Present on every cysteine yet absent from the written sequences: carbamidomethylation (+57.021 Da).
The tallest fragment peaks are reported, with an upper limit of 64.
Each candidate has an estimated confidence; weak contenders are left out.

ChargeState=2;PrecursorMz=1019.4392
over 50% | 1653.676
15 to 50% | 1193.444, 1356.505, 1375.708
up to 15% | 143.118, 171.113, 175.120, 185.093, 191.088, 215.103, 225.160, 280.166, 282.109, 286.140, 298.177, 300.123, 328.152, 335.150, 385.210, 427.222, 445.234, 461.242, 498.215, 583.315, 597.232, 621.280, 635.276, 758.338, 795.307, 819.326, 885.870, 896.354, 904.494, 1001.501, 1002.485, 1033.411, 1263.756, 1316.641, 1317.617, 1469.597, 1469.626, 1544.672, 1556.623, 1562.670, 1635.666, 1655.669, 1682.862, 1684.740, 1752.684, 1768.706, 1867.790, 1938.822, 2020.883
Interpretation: VAVDPSLYCHTCHYCR
Reliability: 99%
Modifications: only the fixed ones | Elemental formula: C86H128N26O26S3 | Calculated monoisotopic mass: 2036.8655 Da | Intensity explained: 79% | Cleavages seen: 15 of 15 | Source protein: 2-deoxy-scyllo-inosamine dehydrogenase (SRIMR7_38210, A0ABY3ZD03) | Location: 80-95 | Protein's organism: Streptomyces rimosus | Measured neutral mass: 2036.864 Da
Assignments:
- 143.118: a2+
- 171.113: b2+
- 175.120: y1+
- 185.093: int(PS)
- 215.103: int(VD)
- 280.166: int(PSL-H2O)
- 286.140: int(AVD)
- 298.177: int(PSL)
- 335.150: y2+
- 385.210: b4+
- 461.242: int(PSLY)
- 498.215: y3+
- 597.232: y8++
- 635.276: y4+
- 795.307: y5+
- 896.354: y6+
- 1033.411: y7+
- 1193.444: y8+
- 1356.505: y9+
- 1469.597: y10+
- 1556.623: y11+
- 1635.666: y12-H2O+
- 1653.676: y12+
- 1768.706: y13+
- 1867.790: y14+
- 1938.822: y15+

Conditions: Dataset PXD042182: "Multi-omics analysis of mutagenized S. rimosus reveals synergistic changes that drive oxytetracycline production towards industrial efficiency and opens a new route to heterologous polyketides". Source organism: Streptomyces rimosus subsp. rimosus. Experimental condition: material: cells. Proteins were subjected to digestion with trypsin. The mass spectrometer used for acquisition was Q Exactive HF. Note that fragments of known charge are reported as if singly charged.